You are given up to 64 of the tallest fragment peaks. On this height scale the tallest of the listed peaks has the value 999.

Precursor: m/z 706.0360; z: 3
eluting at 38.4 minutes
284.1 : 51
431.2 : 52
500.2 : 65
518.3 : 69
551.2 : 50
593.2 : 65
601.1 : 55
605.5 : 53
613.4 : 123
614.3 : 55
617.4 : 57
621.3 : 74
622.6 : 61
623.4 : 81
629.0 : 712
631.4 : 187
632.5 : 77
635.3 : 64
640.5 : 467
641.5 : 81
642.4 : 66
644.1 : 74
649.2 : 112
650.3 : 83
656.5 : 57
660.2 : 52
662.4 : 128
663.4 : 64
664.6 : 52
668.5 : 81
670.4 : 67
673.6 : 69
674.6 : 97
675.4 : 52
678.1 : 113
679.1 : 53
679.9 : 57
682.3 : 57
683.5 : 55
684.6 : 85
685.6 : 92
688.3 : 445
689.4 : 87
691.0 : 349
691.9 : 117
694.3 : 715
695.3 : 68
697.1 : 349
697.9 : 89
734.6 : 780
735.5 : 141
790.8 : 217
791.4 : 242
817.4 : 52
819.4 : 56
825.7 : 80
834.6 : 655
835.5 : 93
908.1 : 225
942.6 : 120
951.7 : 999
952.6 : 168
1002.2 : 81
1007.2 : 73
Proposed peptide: LTSFSLSTPSPLETNHSLGK (fairly high, 90%)
Modifications: none; Calculated mass: 2115.0848 Da; Error: +0.6 ppm; Matched intensity: 44%; Cleavages seen: 8 of 19; Observed mass: 2115.086 Da
Peak identities: 640.5 (y12(2+)), 691.0 (y13(2+) +T), 734.6 (y14(2+) +S), 790.8 (y15(2+) +L), 834.6 (y16(2+) +S), 908.1 (y17(2+) +F), 951.7 (y18(2+) +S), 1002.2 (y19(2+) +T), 668.5 (y19(3+)), 649.2 (b6), 942.6 (y18-H2O(2+)), 284.1 (b3-H2O), 431.2 (b4-H2O), 518.3 (b5-H2O), 819.4 (b8-H2O), 631.4 (b6-H2O or y12-H2O(2+))

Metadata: Sample details: run type: standard; material: synthetic tryptic peptide pool. The mass spectrometer used was Orbitrap Fusion ETD, with CID as the fragmentation method. Fragment masses are of low resolution, good to about 0.5 m/z. The sample consists of synthetic peptides.